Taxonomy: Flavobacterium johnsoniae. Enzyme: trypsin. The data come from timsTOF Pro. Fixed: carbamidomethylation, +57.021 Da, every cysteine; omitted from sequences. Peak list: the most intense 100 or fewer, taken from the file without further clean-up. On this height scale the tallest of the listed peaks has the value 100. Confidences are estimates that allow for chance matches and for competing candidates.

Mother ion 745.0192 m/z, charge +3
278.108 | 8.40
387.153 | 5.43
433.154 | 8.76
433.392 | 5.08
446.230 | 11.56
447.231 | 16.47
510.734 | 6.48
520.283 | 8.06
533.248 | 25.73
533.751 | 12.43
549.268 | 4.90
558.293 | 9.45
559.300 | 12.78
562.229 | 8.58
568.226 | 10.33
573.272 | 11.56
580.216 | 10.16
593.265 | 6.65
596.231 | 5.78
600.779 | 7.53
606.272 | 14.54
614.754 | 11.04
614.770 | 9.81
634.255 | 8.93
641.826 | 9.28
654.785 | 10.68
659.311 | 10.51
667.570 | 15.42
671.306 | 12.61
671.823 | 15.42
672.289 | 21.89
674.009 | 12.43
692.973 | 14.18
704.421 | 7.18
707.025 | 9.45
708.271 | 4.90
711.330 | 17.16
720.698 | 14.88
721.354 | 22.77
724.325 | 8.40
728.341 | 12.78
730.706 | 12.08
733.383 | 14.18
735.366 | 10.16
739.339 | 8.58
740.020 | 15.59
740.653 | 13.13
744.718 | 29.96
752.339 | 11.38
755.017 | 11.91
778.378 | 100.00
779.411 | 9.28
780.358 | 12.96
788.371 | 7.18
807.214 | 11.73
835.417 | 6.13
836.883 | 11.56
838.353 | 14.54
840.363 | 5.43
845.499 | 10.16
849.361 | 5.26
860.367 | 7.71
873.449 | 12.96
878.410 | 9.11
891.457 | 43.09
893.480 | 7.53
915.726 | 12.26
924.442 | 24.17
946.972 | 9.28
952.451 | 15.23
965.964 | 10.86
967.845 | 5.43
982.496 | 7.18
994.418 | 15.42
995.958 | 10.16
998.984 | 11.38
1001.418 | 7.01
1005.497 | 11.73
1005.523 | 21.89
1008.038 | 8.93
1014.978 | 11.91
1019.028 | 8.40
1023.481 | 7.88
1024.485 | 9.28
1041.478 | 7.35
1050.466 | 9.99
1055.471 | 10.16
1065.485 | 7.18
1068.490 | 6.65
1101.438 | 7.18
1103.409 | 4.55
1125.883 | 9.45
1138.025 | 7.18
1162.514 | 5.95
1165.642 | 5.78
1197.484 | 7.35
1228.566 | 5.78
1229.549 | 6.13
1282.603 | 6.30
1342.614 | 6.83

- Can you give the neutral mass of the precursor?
  It is 2232.036 Da, since (m/z − 1.00728) × 3 gives that value.

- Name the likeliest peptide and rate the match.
  STDEYKNINYNIGYTYFK
Confidence: confident, 99%

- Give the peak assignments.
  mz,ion
433.15,b(4)+
446.23,y(7)++
533.25,b(9)++
533.75,b(9)++ M+1
558.29,y(4)+
568.23,a(5)+
596.23,b(5)+
606.27,b(10)-NH3++
614.77,b(10)++
721.35,y(5)+
724.33,b(6)+
728.34,b(12)++
739.34,parent-NH3+++
778.38,y(6)+
838.35,b(7)+
873.45,y(7)-H2O+
891.46,y(7)+
1005.50,y(8)+
1065.49,b(9)+
1228.57,b(10)+
1282.60,y(10)+
1342.61,b(11)+

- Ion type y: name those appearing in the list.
  y4, y5, y6, y7, y8 and y10.

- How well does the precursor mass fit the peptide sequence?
  Theoretical m/z 745.0198; mass error -0.8 ppm.